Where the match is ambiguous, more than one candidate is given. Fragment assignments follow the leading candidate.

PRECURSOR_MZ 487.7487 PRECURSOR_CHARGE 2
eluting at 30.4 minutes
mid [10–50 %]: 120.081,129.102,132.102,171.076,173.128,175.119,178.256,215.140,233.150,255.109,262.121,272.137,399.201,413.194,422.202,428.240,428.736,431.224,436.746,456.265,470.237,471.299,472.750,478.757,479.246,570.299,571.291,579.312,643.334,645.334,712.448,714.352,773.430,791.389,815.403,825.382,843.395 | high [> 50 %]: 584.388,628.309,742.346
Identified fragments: 132.102: y1, 215.140: y2-H2O, 233.150: y2, 255.109: b2-NH3, 272.137: b2, 413.194: b8-H2O^2, 422.202: b8^2, 470.237: b4, 571.291: b5, 628.309: b6, 714.352: a7, 742.346: b7, 815.403: a8, 825.382: b8-H2O, 843.395: b8
Top hit: DRPTTGNTL (confidence 0.99)
Modified residues: none; Intensity explained: 45%; Protein match: Calcium uptake protein 1, mitochondrial (MICU1, Q9BPX6); Position in protein: 262-270; Species: Homo sapiens; Neutral mass: 973.483 Da

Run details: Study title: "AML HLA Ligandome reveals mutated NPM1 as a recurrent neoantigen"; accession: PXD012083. Sampled organism(s): Homo sapiens. Cell lysis, HLA class I capture with W6/32 or HLA-DR capture with L243 on Protein A Sepharose, acetic acid elution, MWCO filtration, C18 StageTip desalting; nanoLC-MS/MS on in-house C18 columns, Orbitrap Elite (patients) or Fusion Lumos (cell lines). Experimental condition: clinical group: acute myeloid leukemia; extract: HLA-bound peptides (immunoprecipitation). The workflow contained no protease digestion step. These are HCD spectra.